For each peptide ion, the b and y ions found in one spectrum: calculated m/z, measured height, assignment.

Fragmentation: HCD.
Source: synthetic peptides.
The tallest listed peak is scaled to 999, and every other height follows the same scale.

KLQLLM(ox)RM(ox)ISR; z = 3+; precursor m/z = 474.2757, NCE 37
175.119 999 y1
242.186 273 b2
262.151 273 y2
370.245 182 b3
375.235 273 y3
483.329 182 b4
522.270 91 y4
590.320 363 y9++
646.862 273 y10++

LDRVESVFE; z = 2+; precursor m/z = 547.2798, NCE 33
148.060 549 y1
229.118 40 b2
295.129 779 y2
350.685 20 b6++
385.219 50 b3
400.219 20 b7++
484.288 30 b4
613.330 130 b5
700.362 310 b6
799.431 999 b7
946.499 310 b8

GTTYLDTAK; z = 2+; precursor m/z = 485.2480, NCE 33
147.113 270 y1
159.076 210 b2
218.150 200 y2
319.198 390 y3
355.690 50 y6++
434.225 450 y4
536.271 20 b5
547.309 999 y5
710.372 769 y6
811.420 480 y7

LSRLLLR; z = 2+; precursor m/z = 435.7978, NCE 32
175.119 999 y1
201.123 80 b2
288.203 120 y2
292.200 20 b5++
335.740 90 y5++
357.224 160 b3
379.256 110 y6++
401.287 170 y3
470.309 100 b4
514.371 390 y4
583.393 490 b5
696.477 460 b6

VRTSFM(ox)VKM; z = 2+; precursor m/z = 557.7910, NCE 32
150.058 150 y1
256.177 50 b2
278.153 519 y2
296.166 30 b5++
369.684 270 b6++
377.222 60 y3
444.257 130 b4
483.266 30 b8++
508.257 40 y8++
524.257 40 y4
591.325 470 b5
738.360 769 b6
837.429 999 b7
859.405 50 y7
965.524 40 b8

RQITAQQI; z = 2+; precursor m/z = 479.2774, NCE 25
132.102 150 y1
250.153 30 b4++
260.160 210 y2
285.167 30 b2
285.672 40 b5++
349.701 310 b6++
388.219 30 y3
398.251 250 b3
413.730 190 b7++
499.299 380 b4
560.304 20 y5
570.336 689 b5
698.394 999 b6
826.453 320 b7

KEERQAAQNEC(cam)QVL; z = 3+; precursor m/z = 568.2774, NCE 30
132.102 290 y1
231.170 170 y2
371.696 10 b6++
407.214 30 b7++
471.244 110 b8++
528.265 230 b9++
592.786 699 b10++
672.802 440 b11++
723.344 50 y12++
736.831 999 b12++
742.384 20 b6
786.365 240 b13++
813.421 30 b7
941.480 30 b8
1055.523 10 b9
1184.565 10 b10

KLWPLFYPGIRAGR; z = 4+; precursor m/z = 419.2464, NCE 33
175.119 100 y1
232.140 10 y2
242.186 20 b2
242.817 50 y7+++
286.685 10 y5++
303.178 20 y3
315.196 80 y6++
363.722 999 y7++
428.266 110 b3
445.254 370 y8++
459.279 40 y4
518.788 569 y9++
525.318 120 b4
575.330 70 y10++
623.856 20 y11++
629.384 20 y6
638.402 110 b5
726.437 50 y7
785.471 70 b6

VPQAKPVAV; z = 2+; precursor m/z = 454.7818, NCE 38
118.086 674 y1
189.123 849 y2
197.128 774 b2
262.663 87 b5++
288.192 37 y3
311.190 262 b6++
325.187 100 b3
356.721 12 y7++
385.245 999 y4
405.248 749 y8++
513.340 275 y5
524.319 287 b5
584.377 462 y6
621.372 412 b6
712.435 337 y7
720.440 37 b7
791.477 37 b8
809.488 112 y8

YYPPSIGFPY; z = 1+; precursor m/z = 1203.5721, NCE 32
279.134 220 y2
327.134 80 b2
424.187 20 b3
426.202 40 y3
596.308 10 y5
721.356 40 b6
778.377 20 b7
780.393 60 y7
877.445 999 y8
925.445 90 b8